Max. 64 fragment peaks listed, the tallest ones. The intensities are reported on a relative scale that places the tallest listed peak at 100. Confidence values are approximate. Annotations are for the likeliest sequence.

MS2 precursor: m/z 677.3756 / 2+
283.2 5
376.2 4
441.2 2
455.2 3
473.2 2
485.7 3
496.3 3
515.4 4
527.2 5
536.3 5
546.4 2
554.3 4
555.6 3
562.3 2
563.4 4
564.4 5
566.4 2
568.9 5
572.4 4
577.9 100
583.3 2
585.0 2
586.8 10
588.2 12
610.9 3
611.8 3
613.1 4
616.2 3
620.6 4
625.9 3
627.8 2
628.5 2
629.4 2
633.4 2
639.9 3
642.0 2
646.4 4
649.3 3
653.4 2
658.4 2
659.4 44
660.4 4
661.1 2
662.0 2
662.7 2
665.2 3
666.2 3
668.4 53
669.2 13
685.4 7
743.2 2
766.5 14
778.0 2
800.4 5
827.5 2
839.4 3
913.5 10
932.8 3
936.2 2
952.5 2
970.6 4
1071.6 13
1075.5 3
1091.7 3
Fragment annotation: 283.2 [y2 +TY], 441.2 [y4 +GT], 839.4 [y8], 515.4 [b3 +[TMT6plex]-TAI], 572.4 [b4 +G], 685.4 [b5 +I], 800.4 [b6 +D], 913.5 [b7 +L], 970.6 [b8 +G], 1071.6 [b9 +T], 536.3 [y5-H2O], 668.4 [precursor-H2O^2]
Best candidate: [TMT6plex]-TAIGIDLGTTY
Chance of being right: 0.99
Formula: C58[13C]4H101N12[15N]O20
Calculated mass: 1352.7390 Da
Backbone bonds with an ion: 7 of 10
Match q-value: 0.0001
Measured neutral mass: 1352.737 Da
Order not fixed by the main ion series: T1-I3, T10-Y11

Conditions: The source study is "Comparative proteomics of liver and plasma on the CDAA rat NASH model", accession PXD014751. The biological source of the sample is Rattus norvegicus. Recorded for this sample: strain: Han Wistar (RjHan:WI); time: 12 weeks on diet; diet: CDAA and CSAA animals mixed in one TMT plex. The sample was digested using trypsin. Spectra were acquired by CID fragmentation; the instrument was Orbitrap Fusion Lumos. Low-resolution MS/MS; allow 0.5 m/z on fragment masses.